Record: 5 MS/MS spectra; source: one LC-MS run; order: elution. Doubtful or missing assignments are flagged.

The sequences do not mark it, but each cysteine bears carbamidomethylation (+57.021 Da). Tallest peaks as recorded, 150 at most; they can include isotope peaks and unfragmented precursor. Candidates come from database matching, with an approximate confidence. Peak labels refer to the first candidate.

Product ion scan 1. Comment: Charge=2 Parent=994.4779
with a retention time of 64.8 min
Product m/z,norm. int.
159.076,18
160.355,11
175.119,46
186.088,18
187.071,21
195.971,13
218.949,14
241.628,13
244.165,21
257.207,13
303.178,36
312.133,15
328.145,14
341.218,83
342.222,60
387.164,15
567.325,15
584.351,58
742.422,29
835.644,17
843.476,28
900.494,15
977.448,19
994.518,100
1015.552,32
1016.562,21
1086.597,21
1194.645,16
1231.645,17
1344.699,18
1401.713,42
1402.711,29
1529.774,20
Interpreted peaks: a2 159.08, y1 175.12, internal-AGG 186.09, b2 187.07, y3 303.18, y6-NH3 567.33, y6 584.35, y8 742.42, y9 843.48, y11 1015.55, y11 isotope 1016.56, y12 1086.60, y16 1344.70, y17 1401.71, y17 isotope 1402.71, y19 1529.77
Top candidate: DAAGGSGAGGGGSAATTSAPALGAR (highly likely)
Backbone bonds with an ion: 11 of 24; From protein: Flagellar associated protein (CHLRE_05g245701v5, A0A2K3DS96); Precursor neutral mass: 1986.941 Da; Order not shown by the fragments: D1-A2, A3-S6, G7-A8, G10-S13, A15-T16, S18-A19, P20-L22, G23-A24

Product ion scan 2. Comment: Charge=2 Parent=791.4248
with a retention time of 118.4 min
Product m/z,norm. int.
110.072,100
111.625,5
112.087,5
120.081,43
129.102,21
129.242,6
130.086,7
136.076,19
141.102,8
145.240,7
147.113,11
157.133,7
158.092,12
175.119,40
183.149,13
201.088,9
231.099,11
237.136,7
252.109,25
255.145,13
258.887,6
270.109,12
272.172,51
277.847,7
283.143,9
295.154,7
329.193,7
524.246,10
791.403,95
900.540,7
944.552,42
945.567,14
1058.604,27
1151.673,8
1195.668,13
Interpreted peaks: Imm-H 110.07, Imm-R-NH3 112.09, Imm-F 120.08, y1-NH3 158.09, y1 175.12, b2 201.09, internal-VH 237.14, internal-HN 252.11, y2-NH3 255.15, b3-H2O 270.11, y2 272.17, b5 524.25, y8 944.55, y9 1058.60, y10 1195.67
Top candidate: EASVHNPLFTLTPR (highly likely)
Backbone bonds with an ion: 6 of 13; From protein: Uncharacterized protein (CHLRE_16g679700v5, A0A2K3CV68); Precursor neutral mass: 1580.835 Da; Order not shown by the fragments: E1-A2, S3-V4, P7-T12

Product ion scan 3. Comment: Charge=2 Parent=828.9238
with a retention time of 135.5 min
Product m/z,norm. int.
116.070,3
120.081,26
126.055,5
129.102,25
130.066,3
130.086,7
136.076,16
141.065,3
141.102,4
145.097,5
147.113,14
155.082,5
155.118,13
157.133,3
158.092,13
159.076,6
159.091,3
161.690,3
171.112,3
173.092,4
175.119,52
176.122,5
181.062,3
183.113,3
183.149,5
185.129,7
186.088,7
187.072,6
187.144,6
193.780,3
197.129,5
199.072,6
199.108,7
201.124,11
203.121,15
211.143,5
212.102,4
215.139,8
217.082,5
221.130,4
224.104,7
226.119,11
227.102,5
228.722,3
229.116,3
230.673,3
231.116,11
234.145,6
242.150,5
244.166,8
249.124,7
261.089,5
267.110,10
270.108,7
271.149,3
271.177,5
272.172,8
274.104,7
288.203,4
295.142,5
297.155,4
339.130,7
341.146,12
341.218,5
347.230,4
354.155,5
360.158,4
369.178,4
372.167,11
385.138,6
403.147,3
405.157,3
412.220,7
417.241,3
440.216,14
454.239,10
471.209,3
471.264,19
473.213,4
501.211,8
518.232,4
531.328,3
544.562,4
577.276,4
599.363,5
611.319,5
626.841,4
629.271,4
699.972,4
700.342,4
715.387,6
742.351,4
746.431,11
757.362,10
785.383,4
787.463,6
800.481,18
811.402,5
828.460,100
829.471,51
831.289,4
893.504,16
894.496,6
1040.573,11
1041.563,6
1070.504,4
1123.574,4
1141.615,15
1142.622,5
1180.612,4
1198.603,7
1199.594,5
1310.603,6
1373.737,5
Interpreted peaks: Imm-F 120.08, y1-NH3 158.09, y1 175.12, y1 isotope 176.12, b2-H2O 199.07, b2 217.08, b3-H2O 270.11, internal-SAD 274.10, internal-PQA 297.16, b4-H2O 385.14, b4 403.15, y4-NH3 454.24, y4 471.26, y5 599.36, y6 746.43, y7 893.50, y8 1040.57, y9 1141.62, y9 isotope 1142.62
Top candidate: ESADLTFFFKPQAR (almost certain)
Backbone bonds with an ion: 9 of 13; From protein: Uncharacterized protein (CHLRE_01g025400v5, A0A2K3E6E5); Precursor neutral mass: 1655.833 Da; Order not shown by the fragments: E1-S2, A3-D4, P11-A13

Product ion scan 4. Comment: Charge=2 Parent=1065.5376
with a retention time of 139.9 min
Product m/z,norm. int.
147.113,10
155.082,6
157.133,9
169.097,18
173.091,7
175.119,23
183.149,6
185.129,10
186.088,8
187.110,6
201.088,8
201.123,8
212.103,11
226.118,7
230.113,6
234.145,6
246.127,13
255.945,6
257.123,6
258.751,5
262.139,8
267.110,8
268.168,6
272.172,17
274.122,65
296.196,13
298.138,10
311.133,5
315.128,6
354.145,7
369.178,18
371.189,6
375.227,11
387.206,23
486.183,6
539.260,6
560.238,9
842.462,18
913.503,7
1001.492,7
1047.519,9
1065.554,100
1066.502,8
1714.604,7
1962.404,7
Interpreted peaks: y1 147.11, a2 246.13, y2 262.14, b2 274.12, internal-EAP 298.14, internal-GQE 315.13, internal-EAPA 369.18, y3 375.23, b3 387.21, y8 842.46, y9 913.50
Top candidate: LCLISMGQGQEAPAEAVLDK (highly likely)
Backbone bonds with an ion: 7 of 19; Precursor neutral mass: 2129.061 Da; Order not shown by the fragments: L1-C2, I4-E11, P13-V17

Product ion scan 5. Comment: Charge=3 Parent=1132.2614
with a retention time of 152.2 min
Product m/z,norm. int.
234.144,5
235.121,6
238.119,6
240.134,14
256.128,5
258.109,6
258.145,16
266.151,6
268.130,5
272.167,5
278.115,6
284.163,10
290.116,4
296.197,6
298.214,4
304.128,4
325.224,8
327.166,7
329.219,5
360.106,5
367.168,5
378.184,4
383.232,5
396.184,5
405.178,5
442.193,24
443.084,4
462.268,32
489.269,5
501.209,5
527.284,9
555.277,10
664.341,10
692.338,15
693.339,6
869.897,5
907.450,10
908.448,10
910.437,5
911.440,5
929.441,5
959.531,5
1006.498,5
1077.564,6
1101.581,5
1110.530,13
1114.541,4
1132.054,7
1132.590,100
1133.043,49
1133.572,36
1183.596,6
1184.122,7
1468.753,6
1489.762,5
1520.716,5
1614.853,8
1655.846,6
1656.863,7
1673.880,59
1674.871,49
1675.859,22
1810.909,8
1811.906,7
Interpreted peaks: b3-H2O 240.13, b3 258.15, internal-SPV-H2O 266.15, internal-GGY 278.12, internal-SPV 284.16, internal-PVV 296.20, internal-LLA 298.21, internal-PTQ 327.17, internal-SPVV 383.23, internal-GYSP 405.18, internal-PTQD 442.19, y4 462.27, internal-PTQDL 555.28, internal-PTQDLH 692.34, internal-PTQDLH isotope 693.34, y9 907.45, y9 isotope 908.45, y10 1006.50, y11 1077.56, y15 1489.76, y17-H2O 1655.85, y17-H2O isotope 1656.86, y17 1673.88, y17 isotope 1674.87, y18 1810.91, y18 isotope 1811.91
Top candidate: VGTLGGYSPVVPTQDLHPSGELLAVGSSVDSTVR (about even)
Precursor neutral mass: 3393.762 Da

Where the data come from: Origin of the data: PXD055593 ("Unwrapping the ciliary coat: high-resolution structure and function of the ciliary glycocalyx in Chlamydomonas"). The sample comes from Chlamydomonas reinhardtii. The study characterises the ciliary glycocalyx of Chlamydomonas reinhardtii, whose main component is the mucin-like glycoprotein FMG1B, using cryo-EM, cryo-ET and proteomics, and compares wild type with fmg1b and fmg1a-fmg1b mutants. The runs deposited here are in-source CID LC-MS/MS analyses of isolated cilia from the wild-type strain, used to identify N-glycosites of FMG1B. Experimental condition: strain: M32; genotype: wild type; material: isolated cilia. Protein cleavage by trypsin. Data were collected with HCD fragmentation on Q Exactive HF.